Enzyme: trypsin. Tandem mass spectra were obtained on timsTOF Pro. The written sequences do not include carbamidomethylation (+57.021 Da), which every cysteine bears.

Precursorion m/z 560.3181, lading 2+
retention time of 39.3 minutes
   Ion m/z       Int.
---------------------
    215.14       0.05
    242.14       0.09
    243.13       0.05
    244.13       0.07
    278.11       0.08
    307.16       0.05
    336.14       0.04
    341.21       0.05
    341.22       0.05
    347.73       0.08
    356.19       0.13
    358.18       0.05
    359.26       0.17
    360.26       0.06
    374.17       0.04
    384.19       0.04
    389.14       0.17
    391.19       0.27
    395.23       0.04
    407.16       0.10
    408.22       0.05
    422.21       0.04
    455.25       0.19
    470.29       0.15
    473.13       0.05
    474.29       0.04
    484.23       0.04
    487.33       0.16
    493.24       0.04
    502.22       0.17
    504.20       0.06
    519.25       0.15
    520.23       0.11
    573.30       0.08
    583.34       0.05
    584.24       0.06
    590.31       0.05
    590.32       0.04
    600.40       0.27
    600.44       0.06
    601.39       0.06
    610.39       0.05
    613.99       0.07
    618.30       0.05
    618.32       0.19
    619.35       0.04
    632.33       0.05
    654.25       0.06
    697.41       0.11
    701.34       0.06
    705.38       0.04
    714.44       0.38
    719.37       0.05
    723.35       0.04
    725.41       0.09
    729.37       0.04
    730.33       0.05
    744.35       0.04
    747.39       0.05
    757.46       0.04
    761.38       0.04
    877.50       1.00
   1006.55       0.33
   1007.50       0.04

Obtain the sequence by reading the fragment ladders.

Since the precursor at m/z 560.3181 has charge 2+, its neutral mass is 1118.622 Da.

Reading the y ions from the C-terminus, with water plus a proton (19.018) as the start:
y ion 359.26: +340.24 = an unresolved gap
y ion 487.33: +128.07 = Q
y ion 600.40: +113.07 = L/I
y ion 714.44: +114.04 = N
y ion 877.50: +163.06 = Y
y ion 1006.55: +129.05 = E
MH+ - last y ion: 113.08 = L/I

b series, read from the N-terminus, beginning at a proton (1.007):
b2 243.13: +242.12 = a mass that would fit E + L/I, or K + N
b4 520.23: +277.10 = a mass that would fit N + Y
b6 761.38: +241.15 = a mass that would fit L/I + Q
Taking water and the last b ion from MH+ leaves 340.24 = an unresolved gap

Combined: LEYNLQ[340.24 Da]. These steps give only the mass of each gap. Each L may be isoleucine.

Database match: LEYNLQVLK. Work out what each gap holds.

340.24: VLK, 340.247 by calculation
Its calculated mass is 1118.634 Da, and the precursor gives 1118.622.

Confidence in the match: high
Fragment annotation:
215.14	a2
243.13	b2
278.11	internal YN
356.19	internal NLQ
359.26	y3
391.19	internal YNL
470.29	y4-NH3
487.33	y4
502.22	b4-H2O
520.23	b4
600.40	y5
697.41	y6-NH3
714.44	y6
744.35	b6-NH3
761.38	b6
877.50	y7
1006.55	y8